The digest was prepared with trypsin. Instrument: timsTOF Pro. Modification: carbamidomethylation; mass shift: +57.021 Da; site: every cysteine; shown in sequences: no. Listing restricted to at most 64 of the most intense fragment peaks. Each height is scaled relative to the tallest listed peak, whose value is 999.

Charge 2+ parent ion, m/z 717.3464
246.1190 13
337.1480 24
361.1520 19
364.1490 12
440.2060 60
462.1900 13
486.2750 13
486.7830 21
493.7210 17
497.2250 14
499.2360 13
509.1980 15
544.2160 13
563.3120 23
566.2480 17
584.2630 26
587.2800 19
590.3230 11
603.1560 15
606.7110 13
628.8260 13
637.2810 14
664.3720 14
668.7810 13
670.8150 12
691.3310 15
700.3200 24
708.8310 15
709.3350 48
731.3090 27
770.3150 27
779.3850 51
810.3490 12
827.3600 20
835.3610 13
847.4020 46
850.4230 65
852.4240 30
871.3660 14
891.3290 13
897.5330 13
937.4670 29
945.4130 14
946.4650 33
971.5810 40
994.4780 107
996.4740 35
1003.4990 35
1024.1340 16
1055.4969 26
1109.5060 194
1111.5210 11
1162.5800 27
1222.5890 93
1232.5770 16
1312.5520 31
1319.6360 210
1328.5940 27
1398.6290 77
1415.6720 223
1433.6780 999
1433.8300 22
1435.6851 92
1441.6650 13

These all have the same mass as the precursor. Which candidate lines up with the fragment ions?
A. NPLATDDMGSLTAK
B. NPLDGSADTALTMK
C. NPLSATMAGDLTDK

Answer: B
Count the b and y ions that match: 3 for A, 13 for B and 3 for C.

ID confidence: almost certain, 99%
Fragment ions: 563.3120 -> y5 | 664.3720 -> y6 | 779.3850 -> y7 | 850.4230 -> y8 | 937.4670 -> y9 | 994.4780 -> y10 | 1109.5060 -> y11 | 1222.5890 -> y12 | 1319.6360 -> y13 | 440.2060 -> b4 | 497.2250 -> b5 | 584.2630 -> b6 | 770.3150 -> b8 | 871.3660 -> b9 | 1055.4969 -> b11 | 566.2480 -> b6-H2O | 637.2810 -> b7-H2O | 708.8310 -> precursor-NH3++ | 1433.6780 -> precursor